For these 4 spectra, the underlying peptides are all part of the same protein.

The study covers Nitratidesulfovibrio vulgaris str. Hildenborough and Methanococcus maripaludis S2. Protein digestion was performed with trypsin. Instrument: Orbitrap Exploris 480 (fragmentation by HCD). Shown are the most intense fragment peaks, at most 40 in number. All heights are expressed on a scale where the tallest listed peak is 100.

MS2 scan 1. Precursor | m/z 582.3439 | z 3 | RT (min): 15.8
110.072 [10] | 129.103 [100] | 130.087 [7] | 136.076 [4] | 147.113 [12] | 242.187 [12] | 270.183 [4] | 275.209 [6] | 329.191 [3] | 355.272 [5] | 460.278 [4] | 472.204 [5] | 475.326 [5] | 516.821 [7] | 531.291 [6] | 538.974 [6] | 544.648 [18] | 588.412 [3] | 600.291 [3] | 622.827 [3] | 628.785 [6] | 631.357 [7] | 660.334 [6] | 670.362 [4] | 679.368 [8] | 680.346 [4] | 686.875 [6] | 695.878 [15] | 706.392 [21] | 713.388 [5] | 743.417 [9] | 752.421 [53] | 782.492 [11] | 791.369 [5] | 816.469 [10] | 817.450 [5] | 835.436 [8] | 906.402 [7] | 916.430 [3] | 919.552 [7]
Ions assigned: 110.07 -> H immonium | 129.10 -> y1-H2O | 130.09 -> y1-NH3 | 147.11 -> y1 | 242.19 -> b2 | 275.21 -> y2 | 355.27 -> b3 | 460.28 -> y8^2 | 472.20 -> IEND internal | 475.33 -> y4 | 516.82 -> y9^2 | 544.65 -> y14^3 | 588.41 -> y5 | 631.36 -> y11^2 | 670.36 -> b12-H2O^2 | 679.37 -> b12^2 | 686.88 -> y12-H2O^2 | 695.88 -> y12^2 | 713.39 -> b6 | 743.42 -> y13-H2O^2 | 752.42 -> y13^2 | 782.49 -> y7 | 816.47 -> y14^2 | 919.55 -> y8
Candidate peptides:
1. IKIENDLHGHISLKK (very high, 99%)

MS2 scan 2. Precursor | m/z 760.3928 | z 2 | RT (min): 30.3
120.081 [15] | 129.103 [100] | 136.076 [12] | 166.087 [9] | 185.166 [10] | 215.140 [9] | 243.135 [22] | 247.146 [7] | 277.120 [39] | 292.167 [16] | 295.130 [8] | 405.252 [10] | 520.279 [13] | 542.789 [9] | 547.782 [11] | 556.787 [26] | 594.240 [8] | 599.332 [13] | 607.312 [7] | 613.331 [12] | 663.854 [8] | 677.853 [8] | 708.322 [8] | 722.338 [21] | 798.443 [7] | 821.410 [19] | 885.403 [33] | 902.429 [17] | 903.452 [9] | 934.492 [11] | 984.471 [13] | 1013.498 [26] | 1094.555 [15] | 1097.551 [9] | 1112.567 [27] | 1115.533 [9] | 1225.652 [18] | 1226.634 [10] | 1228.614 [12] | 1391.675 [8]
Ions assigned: 120.08 -> F immonium | 136.08 -> Y immonium | 166.09 -> y1 | 215.14 -> IE-CO internal | 243.14 -> IE internal | 277.12 -> y2-H2O | 292.17 -> b2 | 295.13 -> y2 | 405.25 -> b3 | 520.28 -> b4 | 547.78 -> b9-H2O^2 | 556.79 -> b9^2 | 607.31 -> b5 | 613.33 -> b10^2 | 677.85 -> b11^2 | 722.34 -> b6 | 798.44 -> y6 | 885.40 -> b7 | 1013.50 -> b8 | 1094.56 -> b9-H2O | 1112.57 -> b9 | 1115.53 -> y9 | 1225.65 -> b10 | 1228.61 -> y10 | 1391.68 -> y11
Candidate peptides:
1. KYLDSDYKVIEF (very high, 99%)

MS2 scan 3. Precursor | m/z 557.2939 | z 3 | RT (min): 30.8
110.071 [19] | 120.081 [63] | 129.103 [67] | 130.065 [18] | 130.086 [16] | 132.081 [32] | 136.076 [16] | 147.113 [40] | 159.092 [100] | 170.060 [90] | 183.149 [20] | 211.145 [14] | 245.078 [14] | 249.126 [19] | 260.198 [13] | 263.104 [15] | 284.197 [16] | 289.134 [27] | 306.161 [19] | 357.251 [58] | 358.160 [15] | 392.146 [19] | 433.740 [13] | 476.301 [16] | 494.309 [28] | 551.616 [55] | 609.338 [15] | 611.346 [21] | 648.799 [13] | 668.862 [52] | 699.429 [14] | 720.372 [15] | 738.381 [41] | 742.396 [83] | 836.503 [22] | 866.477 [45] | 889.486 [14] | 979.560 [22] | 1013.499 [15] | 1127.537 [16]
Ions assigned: 110.07 -> H immonium | 120.08 -> F immonium | 129.10 -> y1-H2O | 130.09 -> y1-NH3 | 147.11 -> y1 | 159.09 -> W immonium | 183.15 -> PL-CO internal | 211.15 -> PL internal | 245.08 -> DE internal | 260.20 -> y2 | 263.10 -> FD internal | 306.16 -> a2 | 357.25 -> y3 | 358.16 -> DEL internal | 392.15 -> FDE internal | 433.74 -> y7^2 | 476.30 -> y4-H2O | 494.31 -> y4 | 551.62 -> p-NH3^3 | 609.34 -> y5 | 611.35 -> y10^2 | 648.80 -> b10-NH3^2 | 668.86 -> y11^2 | 720.37 -> y6-H2O | 738.38 -> y6 | 742.40 -> y12^2 | 866.48 -> y7 | 979.56 -> y8
Candidate peptides:
1. WFDELLKEDHPLK (very high, 99%)

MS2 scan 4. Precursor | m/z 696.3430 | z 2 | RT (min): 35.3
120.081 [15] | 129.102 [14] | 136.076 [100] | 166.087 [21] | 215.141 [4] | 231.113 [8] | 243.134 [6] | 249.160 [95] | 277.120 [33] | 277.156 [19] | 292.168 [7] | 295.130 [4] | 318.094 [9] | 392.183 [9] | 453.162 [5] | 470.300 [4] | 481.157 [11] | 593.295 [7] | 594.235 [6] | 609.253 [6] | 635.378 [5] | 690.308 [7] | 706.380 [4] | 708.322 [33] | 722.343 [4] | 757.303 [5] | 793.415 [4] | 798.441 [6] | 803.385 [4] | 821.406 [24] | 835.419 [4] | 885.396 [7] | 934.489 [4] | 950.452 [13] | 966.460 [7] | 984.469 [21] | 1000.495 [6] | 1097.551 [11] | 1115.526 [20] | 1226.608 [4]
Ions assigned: 120.08 -> F immonium | 136.08 -> Y immonium | 166.09 -> y1 | 215.14 -> IE-CO internal | 243.13 -> IE internal | 249.16 -> a2 | 277.12 -> y2-H2O | 277.16 -> b2 | 292.17 -> YK internal | 295.13 -> y2 | 318.09 -> DSD internal | 392.18 -> b3 | 470.30 -> KVIE internal | 481.16 -> DSDY internal | 594.24 -> b5 | 635.38 -> y5 | 757.30 -> b6 | 798.44 -> y6 | 885.40 -> b7 | 966.46 -> b8-H2O | 984.47 -> b8 | 1000.50 -> y8 | 1097.55 -> b9 | 1115.53 -> y9 | 1226.61 -> b10
Candidate peptides:
1. YLDSDYKVIEF (very high, 99%)

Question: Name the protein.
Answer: Conserved hypothetical Archael protein (MMP1161, Q6LY32, Methanococcus maripaludis).

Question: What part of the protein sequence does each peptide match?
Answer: WFDELLKEDHPLK (49-61), IKIENDLHGHISLKK (91-105), KYLDSDYKVIEF (105-116), YLDSDYKVIEF (106-116).

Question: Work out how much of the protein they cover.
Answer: Coverage 34% (39/116 residues).